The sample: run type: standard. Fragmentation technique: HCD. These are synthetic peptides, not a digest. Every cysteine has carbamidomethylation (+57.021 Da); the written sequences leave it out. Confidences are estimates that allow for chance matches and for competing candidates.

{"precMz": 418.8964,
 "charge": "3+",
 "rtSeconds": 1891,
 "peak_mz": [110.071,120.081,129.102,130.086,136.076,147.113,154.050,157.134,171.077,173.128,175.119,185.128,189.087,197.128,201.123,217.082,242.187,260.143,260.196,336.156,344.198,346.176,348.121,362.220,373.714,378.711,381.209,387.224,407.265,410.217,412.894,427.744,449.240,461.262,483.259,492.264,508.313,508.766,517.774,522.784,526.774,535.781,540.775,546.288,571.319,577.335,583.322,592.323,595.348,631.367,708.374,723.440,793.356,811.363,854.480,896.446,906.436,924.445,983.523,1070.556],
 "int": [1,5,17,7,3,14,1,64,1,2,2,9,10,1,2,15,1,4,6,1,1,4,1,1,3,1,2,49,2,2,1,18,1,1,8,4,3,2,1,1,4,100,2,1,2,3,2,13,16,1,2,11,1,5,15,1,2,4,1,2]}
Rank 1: AISEMKSTFLK (firm)
Calculated mass: 1253.6690 Da
Mass error: -1.3 ppm
Backbone bonds with an ion: 10 of 10
Measured neutral mass: 1253.667 Da
Fragment annotation: imm(F) 120.081; y1-18 129.102; y1-17 130.086; y1 147.113; a2 157.134; internal-ST-18 171.077; internal-IS-28 173.128; b2 185.128; internal-ST 189.087; internal-IS 201.123; internal-SE 217.082; y2-18 242.187; internal-MK 260.143; y2 260.196; internal-STF 336.156; internal-SEM 348.121; y6^2 362.220; y3 407.265; precursor-18^3 412.894; y7^2 427.744; internal-STFL 449.240; y8-18^2 483.259; y8^2 492.264; y4 508.313; y9-18^2 526.774; y9^2 535.781; y5-18 577.335; y10-18^2 583.322; y10^2 592.323; y5 595.348; y6 723.440; y7 854.480; y8 983.523; y9 1070.556